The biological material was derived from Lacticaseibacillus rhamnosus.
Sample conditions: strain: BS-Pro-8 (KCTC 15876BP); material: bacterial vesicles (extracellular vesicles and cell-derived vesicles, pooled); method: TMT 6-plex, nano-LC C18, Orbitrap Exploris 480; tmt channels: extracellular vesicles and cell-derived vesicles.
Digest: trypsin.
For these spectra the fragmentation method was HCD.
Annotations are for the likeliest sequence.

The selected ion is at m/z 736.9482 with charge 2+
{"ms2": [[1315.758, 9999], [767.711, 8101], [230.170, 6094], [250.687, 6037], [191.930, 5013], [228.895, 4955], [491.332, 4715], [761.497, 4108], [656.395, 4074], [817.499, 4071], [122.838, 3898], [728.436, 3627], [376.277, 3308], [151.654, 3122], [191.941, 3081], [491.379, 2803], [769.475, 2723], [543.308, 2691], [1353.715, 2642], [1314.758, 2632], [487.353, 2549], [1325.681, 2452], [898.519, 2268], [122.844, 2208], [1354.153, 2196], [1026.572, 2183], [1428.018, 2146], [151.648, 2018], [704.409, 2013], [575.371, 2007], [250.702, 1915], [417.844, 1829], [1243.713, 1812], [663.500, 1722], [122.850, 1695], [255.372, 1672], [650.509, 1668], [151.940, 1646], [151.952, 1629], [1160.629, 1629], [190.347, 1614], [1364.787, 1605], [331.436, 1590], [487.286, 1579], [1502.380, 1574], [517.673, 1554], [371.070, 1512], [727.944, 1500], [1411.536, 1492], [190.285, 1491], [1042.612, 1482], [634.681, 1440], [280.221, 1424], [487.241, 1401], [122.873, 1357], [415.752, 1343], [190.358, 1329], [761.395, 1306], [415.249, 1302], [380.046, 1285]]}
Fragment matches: 230.170 cleaved tag; 656.395 b4; 817.499 y5; 728.436 precursor-NH3(2+); 376.277 y1; 769.475 b5; 543.308 b3; 898.519 b6; 1026.572 b7; 704.409 y4; 575.371 y3; 727.944 precursor-H2O(2+); 415.249 b2
Sequence: (tmt)-ANQIIEQAK(tmt)
Estimated probability: 99%
Elemental formula: C59[13C]8H115N15[15N]2O19
Theoretical neutral mass: 1471.8764 Da
Precursor error: +3.7 ppm
Cleavages seen: 7 of 8
From protein: Ribosome-recycling factor (frr, A0A508Z4T9)
Observed mass: 1471.882 Da